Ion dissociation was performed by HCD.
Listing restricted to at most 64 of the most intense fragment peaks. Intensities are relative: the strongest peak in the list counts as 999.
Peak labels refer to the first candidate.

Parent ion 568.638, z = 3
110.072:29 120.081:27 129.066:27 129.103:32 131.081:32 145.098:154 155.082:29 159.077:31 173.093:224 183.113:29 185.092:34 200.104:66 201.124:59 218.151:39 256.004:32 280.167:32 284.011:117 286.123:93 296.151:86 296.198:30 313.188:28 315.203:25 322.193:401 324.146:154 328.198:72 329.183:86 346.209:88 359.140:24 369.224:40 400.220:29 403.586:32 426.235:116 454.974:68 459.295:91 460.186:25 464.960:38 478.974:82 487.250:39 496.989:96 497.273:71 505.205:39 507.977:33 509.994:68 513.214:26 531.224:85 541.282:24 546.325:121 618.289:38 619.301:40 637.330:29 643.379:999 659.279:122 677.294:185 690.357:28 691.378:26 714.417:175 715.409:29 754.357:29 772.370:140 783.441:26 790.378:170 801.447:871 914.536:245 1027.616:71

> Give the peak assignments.
y2 at 218.151; y3 at 346.209; y4 at 459.295; y5 at 546.325; y6 at 643.379; y6^2 at 322.193; y7 at 714.417; y8 at 801.447; y9 at 914.536; y10 at 1027.616; b2 at 173.093; b7 at 677.294; b8 at 790.378; y1-H2O at 129.103; y2-NH3 at 201.124; y3-H2O at 328.198; y3-NH3 at 329.183; y6-H2O^2 at 313.188; y8-H2O at 783.441; b2-H2O at 155.082; b3-H2O at 286.123; b5-H2O at 460.186; b6-H2O at 531.224; b7-H2O at 659.279; b8-H2O at 772.370; a2 at 145.098; int SA-CO at 131.081; int SA at 159.077; int PS at 185.092; int AQ at 200.104; int SAQL at 400.220; int PSLQ at 426.235; int PSLQA at 497.273

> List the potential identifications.
1. ATMSSAQLISAPSLQAK | confident

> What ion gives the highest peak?
The peak at m/z 643.379 is the ion y6, which here means the last 6 residues (PSLQAK), charge 1+.

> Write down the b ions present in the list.
b2, b7 and b8.

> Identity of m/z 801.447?
m/z 801.447 is identified as y8, representing the last 8 residues (SAPSLQAK), charge 1+.